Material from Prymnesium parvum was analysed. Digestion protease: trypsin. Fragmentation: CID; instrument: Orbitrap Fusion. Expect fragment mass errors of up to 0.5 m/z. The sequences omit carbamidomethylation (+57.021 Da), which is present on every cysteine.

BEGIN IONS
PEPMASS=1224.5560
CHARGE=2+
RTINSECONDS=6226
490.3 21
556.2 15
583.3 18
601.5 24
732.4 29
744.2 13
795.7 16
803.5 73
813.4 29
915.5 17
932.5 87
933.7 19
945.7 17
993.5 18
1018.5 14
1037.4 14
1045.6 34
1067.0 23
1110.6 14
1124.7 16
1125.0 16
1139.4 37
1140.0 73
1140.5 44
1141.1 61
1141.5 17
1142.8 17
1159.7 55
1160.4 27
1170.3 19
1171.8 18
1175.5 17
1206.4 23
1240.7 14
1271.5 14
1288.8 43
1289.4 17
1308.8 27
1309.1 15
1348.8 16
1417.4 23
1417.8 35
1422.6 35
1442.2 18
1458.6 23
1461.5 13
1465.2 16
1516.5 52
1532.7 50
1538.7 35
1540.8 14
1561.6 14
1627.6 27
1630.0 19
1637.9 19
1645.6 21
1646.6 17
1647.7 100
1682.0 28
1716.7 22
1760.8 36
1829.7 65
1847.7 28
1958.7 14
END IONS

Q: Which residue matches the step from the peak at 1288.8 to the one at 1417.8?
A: A gap of 129.0 fits glutamate (E), residue mass 129.0.

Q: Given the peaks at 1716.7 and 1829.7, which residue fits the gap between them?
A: Subtraction gives 113.0, which matches the residue mass of leucine or isoleucine (L/I) (113.1).

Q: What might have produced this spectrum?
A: EVENESLDDEENLEALETEIK 0.99

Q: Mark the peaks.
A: y14 = 1647.7 | y8 = 932.5 | y7 = 803.5 | b16 = 1829.7 | y10 = 1159.7 | b13 = 1516.5 | y13 = 1532.7 | y11 = 1288.8 | y15 = 1760.8 | y12 = 1417.8 | y9 = 1045.6 | y6 = 732.4 | y16 = 1847.7 | b14-H2O = 1627.6 | b10 = 1160.4 | b5 or y5-H2O = 601.5 | b15 = 1716.7 | y4 = 490.3 | b14 = 1645.6 | b5-H2O = 583.3 | b14 iso1 = 1646.6 | b11 = 1289.4 | y8-NH3 or y16-H2O 2+ = 915.5 | b17 = 1958.7 | y19 2+ = 1110.6 | b11-H2O or y11-NH3 = 1271.5

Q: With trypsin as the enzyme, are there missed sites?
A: No, none.

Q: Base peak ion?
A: The annotation at m/z 1647.7 is y14, which stands for the last 14 residues (DDEENLEALETEIK), charge 1+.